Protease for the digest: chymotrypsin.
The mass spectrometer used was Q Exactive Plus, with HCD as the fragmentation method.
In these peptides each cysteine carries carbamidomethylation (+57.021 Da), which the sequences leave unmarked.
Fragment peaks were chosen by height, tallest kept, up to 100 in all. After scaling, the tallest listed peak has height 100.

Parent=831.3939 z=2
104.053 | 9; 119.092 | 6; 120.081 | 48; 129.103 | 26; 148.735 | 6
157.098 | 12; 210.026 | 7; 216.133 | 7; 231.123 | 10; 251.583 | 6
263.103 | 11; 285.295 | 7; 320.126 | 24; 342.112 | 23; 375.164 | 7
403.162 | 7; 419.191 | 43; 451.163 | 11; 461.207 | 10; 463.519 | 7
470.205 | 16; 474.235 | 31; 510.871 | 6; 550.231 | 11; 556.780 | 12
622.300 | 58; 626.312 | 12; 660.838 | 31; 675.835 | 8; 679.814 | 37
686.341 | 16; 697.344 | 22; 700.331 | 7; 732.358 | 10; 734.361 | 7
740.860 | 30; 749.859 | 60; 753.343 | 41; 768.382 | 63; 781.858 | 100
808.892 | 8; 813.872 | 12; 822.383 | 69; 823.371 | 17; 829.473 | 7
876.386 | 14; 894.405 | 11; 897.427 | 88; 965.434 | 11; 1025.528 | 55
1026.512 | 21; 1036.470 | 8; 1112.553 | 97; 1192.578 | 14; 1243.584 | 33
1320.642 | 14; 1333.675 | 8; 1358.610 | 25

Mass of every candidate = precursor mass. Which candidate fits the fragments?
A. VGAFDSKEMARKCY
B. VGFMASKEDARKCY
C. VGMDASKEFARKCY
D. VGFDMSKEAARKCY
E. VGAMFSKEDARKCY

Choice D (VGFDMSKEAARKCY).

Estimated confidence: firm
Fragment matches:
mz,ion
781.858,y13^2
1112.553,y9
897.427,y7
822.383,p-18^2
768.382,y6
622.300,y10^2
1025.528,y8
120.081,immonium F
419.191,b4
753.343,y12^2
679.814,y11^2
1243.584,y10
660.838,b12^2
740.860,b13^2
129.103,a2
1358.610,y11
320.126,int. GFD
342.112,y2
697.344,y5
470.205,y3
876.386,b8-18
1192.578,b11
556.780,y9^2
626.312,y4
157.098,b2
894.405,b8
550.231,b5
451.163,int. GFDM
263.103,int. FD
965.434,b9
104.053,immonium M
1036.470,b10
216.133,int. SK